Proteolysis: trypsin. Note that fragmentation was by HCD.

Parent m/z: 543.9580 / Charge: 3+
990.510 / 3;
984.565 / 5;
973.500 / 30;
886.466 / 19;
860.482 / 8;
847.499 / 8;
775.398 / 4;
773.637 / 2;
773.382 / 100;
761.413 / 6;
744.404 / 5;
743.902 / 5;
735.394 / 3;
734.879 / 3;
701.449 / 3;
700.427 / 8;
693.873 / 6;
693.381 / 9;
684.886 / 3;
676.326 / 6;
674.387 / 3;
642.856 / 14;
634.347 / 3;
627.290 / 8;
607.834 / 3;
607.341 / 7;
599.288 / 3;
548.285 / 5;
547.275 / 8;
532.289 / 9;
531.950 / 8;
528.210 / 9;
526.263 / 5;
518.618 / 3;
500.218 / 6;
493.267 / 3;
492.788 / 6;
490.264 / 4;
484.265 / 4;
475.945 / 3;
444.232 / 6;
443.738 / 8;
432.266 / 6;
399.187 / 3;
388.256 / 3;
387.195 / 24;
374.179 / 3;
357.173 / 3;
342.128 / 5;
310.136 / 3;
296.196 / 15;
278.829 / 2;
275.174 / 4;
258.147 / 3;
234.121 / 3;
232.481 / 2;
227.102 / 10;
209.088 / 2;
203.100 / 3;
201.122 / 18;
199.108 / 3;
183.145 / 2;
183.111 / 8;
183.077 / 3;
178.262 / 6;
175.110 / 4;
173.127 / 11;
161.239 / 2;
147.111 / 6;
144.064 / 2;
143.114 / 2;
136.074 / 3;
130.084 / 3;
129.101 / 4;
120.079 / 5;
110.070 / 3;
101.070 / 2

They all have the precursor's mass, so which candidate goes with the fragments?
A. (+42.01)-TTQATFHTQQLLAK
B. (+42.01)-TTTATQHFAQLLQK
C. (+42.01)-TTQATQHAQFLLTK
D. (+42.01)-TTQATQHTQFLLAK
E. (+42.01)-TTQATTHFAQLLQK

B: (+42.01)-TTTATQHFAQLLQK.

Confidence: high, 99%
Annotation:
- 642.856: y11 2+
- 227.102: b2-H2O
- 693.381: y12 2+
- 847.499: y7
- 700.427: y6
- 607.341: y10 2+
- 147.111: y1
- 492.788: y8 2+
- 120.079: F immonium
- 744.404: y13 2+ isotope
- 743.902: y13 2+
- 984.565: y8
- 484.265: y8-NH3 2+
- 129.101: y1-H2O
- 275.174: y2
- 258.147: y2-NH3
- 735.394: y13-NH3 2+
- 634.347: y11-NH3 2+
- 130.084: y1-NH3
- 388.256: y3
- 110.070: H immonium
- 399.187: b4-H2O
- 144.064: b1
- 101.070: Q immonium
Probable second peptide in the scan: ISLPEDWVK, 2+, precursor 543.80. Ions: b2 201.122, y5 676.326, y6 773.382, y7 886.466, y8 973.500